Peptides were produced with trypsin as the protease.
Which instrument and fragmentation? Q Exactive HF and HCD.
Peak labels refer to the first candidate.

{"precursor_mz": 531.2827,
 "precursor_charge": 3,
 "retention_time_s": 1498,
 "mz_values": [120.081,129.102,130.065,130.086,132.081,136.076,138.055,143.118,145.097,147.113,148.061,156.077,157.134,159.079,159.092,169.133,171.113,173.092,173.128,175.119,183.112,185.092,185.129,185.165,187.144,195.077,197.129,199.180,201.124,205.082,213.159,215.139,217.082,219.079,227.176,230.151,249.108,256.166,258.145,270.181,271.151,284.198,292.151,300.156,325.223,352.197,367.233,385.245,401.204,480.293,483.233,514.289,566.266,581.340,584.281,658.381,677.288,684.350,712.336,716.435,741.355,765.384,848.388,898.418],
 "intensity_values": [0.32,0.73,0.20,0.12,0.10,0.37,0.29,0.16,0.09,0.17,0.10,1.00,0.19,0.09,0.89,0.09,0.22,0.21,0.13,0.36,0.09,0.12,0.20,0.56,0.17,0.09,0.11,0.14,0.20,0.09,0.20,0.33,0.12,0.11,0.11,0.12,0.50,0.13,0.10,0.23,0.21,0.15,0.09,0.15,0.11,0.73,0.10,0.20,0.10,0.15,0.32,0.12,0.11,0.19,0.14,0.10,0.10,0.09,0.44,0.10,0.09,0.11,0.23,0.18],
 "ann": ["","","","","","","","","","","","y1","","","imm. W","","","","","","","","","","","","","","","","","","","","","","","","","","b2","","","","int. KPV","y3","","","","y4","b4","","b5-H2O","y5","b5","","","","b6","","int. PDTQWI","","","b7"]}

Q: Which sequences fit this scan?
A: RNPDTQWITKPVH
Confidence: 99%
Could also be: none close

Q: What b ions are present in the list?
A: b2, b4, b5, b6 and b7.

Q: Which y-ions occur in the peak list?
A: y1, y3, y4 and y5.